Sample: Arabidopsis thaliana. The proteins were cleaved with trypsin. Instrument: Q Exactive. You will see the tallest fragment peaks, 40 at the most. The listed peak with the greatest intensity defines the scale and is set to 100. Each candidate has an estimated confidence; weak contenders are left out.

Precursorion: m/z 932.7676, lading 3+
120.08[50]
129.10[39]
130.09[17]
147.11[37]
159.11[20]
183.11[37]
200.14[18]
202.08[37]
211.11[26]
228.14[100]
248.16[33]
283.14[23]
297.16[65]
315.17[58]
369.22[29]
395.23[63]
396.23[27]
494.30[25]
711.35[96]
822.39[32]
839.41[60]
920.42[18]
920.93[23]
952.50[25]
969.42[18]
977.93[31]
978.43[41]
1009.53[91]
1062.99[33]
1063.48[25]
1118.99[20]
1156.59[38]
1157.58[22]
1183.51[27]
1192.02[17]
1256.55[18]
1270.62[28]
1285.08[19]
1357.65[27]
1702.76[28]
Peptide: INSVEEGIN(+0.98)HC(+57.02)NASNFGLQGC(+57.02)VFTK [80%]; else INSVEEGINHC(+57.02)N(+0.98)ASNFGLQGC(+57.02)VFTK [15%]
The peaks do not settle the modification site.
Precursor neutral mass: 2795.281 Da
Fragment annotation under the best match: 228.14 -> b2; 711.35 -> y6; 1009.53 -> y9; 297.16 -> b3-H2O; 395.23 -> y3; 839.41 -> y7; 315.17 -> b3; 120.08 -> imm(F); 978.43 -> y17²⁺ isotope; 129.10 -> y1-H2O; 1156.59 -> y10; 202.08 -> int. NS; 147.11 -> y1; 1062.99 -> y19²⁺; 248.16 -> y2; 822.39 -> y7-NH3; 977.93 -> y17²⁺; 1702.76 -> y15; 1270.62 -> y11; 1357.65 -> y12; 1183.51 -> y21-NH3²⁺; 396.23 -> b4-H2O; 211.11 -> b2-NH3; 494.30 -> y4; 1063.48 -> b20-NH3²⁺; 952.50 -> y8; 920.93 -> y16²⁺ isotope; 1118.99 -> y20-NH3²⁺; 1285.08 -> y23²⁺; 969.42 -> y17-NH3²⁺; 200.14 -> a2; 920.42 -> y16²⁺; 1192.02 -> y21²⁺; 130.09 -> y1-NH3